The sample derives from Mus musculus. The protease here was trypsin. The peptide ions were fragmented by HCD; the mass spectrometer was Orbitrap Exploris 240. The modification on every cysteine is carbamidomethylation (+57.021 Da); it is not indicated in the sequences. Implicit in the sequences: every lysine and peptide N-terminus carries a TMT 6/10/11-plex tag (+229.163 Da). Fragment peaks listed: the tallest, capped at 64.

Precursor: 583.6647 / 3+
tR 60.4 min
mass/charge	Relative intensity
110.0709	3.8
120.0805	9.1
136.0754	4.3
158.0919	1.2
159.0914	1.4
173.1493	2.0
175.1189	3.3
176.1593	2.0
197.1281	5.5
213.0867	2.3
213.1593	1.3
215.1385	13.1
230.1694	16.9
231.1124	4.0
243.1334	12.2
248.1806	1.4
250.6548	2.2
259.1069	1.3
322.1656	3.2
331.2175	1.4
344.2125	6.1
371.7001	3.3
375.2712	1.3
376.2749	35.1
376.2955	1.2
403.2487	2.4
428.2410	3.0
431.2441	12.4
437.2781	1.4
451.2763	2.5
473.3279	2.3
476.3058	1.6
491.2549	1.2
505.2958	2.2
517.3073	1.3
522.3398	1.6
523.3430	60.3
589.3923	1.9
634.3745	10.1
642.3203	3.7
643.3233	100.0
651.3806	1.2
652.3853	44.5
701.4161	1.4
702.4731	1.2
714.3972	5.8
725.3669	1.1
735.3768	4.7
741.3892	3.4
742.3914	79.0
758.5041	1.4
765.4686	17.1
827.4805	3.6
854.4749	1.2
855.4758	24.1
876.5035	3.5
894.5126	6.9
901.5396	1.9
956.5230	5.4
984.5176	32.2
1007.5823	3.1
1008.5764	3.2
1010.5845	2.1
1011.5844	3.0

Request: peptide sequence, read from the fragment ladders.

Taking the precursor at m/z 583.6647 with its charge of 3+, we get a neutral mass of 1747.972 Da.

y ions, from the C-terminus, starting at water plus a proton (19.018):
y1 376.2749: +357.2571 = K(+229.16)
y2 523.3430: +147.0681 = F
y3 652.3853: +129.0423 = E
y4 765.4686: +113.0833 = L/I
y5 894.5126: +129.0440 = E
The last y ion falls 854.47 short of MH+, which corresponds to a gap, not read here

From the N-terminus, the b series, with one proton (1.007) as its origin:
b1 344.2125: +343.2052 = N with the terminal +229.16
b2 431.2441: +87.0316 = S
b4 643.3233: +212.0792 = a gap that may be D + P (this step gives no order)
b5 742.3914: +99.0681 = V
b6 855.4758: +113.0844 = L/I
b7 984.5176: +129.0418 = E

Result: NS(212.0792 Da)VLELEFK, incomplete where a mass is shown. Each L may be isoleucine.

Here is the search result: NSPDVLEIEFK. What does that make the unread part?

212.0792 = PD (calculated 212.080)
The whole peptide comes to 1747.976 Da, against 1747.972 measured.

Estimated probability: 99%
Ion assignments:
* 120.0805 = imm(F)
* 213.0867 = int. PD
* 213.1593 = int. VL
* 215.1385 = int. LE-CO
* 230.1694 = intact tag
* 243.1334 = int. LE
* 344.2125 = b1
* 376.2749 = y1
* 403.2487 = a2
* 431.2441 = b2
* 523.3430 = y2
* 634.3745 = y3-H2O
* 643.3233 = b4
* 652.3853 = y3
* 714.3972 = a5
* 725.3669 = b5-NH3
* 742.3914 = b5
* 765.4686 = y4
* 827.4805 = a6
* 855.4758 = b6
* 876.5035 = y5-H2O
* 894.5126 = y5
* 956.5230 = a7
* 984.5176 = b7